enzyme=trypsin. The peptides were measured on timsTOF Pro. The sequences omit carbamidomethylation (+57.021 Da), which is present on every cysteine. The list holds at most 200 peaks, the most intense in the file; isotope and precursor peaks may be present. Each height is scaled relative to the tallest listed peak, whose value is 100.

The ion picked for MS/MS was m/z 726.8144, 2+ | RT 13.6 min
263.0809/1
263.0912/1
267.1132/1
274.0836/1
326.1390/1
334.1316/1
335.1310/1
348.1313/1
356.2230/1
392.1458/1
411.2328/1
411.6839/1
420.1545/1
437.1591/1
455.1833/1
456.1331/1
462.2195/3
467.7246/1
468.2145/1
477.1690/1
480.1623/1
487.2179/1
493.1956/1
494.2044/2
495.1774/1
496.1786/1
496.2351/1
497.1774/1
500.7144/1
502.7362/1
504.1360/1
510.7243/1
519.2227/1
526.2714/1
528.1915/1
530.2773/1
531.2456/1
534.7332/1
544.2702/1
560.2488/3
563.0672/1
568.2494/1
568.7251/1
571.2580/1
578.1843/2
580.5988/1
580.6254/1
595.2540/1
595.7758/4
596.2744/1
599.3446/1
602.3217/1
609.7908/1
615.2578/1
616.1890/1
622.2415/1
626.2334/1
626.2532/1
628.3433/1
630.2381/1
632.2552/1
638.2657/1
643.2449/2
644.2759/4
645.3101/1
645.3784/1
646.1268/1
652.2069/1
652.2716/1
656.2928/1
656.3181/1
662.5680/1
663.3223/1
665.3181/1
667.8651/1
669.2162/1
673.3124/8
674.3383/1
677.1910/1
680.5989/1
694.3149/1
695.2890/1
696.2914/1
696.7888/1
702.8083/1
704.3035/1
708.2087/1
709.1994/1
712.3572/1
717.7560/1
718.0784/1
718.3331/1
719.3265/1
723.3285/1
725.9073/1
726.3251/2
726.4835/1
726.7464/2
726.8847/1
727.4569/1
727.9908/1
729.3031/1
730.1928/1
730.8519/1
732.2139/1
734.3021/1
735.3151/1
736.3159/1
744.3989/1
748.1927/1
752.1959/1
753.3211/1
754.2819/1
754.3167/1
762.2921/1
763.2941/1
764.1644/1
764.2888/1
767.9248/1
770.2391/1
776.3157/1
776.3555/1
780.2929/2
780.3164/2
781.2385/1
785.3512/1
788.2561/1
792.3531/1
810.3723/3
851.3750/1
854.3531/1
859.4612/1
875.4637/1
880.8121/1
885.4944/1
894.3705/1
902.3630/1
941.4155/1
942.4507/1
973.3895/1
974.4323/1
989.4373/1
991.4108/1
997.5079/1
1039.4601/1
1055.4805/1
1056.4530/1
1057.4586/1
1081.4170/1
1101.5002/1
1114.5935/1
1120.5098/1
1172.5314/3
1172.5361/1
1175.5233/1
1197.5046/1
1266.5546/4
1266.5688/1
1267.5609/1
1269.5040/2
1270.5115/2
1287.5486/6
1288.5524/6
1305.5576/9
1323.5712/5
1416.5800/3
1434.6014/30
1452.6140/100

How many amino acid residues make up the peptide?
14 residues.

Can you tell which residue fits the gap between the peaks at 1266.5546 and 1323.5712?
Spacing 57.0166 -> glycine (G), residue mass 57.0215.

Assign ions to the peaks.
p (1452.6140), b13 (1305.5576), y6 (673.3124), b13-H2O (1287.5486), b13-H2O isotope (1288.5524), y13 (1323.5712), y12 (1266.5546), b12 2+ (595.7758), b13-H2O 2+ (644.2759), y7 (810.3723), b12-H2O (1172.5314), y4 (462.2195), b11 2+ (560.2488), b8 (780.3164), b7 (643.2449), b6-H2O (494.2044), b8-NH3 (763.2941), internal PNKA (411.2328), y10-H2O 2+ (519.2227), y7-H2O (792.3531), y2 (263.0912), y12 isotope (1267.5609), y8 (941.4155), b5 (455.1833), b7-NH3 (626.2334), b10 (991.4108), a7 (615.2578), y6-NH3 (656.2928), b8-H2O (762.2921), b12 2+ isotope (596.2744), b10-H2O (973.3895), b11-H2O (1101.5002), b6-NH3 (495.1774)

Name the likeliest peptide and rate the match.
EGPNGGMHPNKADE
Match probability: 99%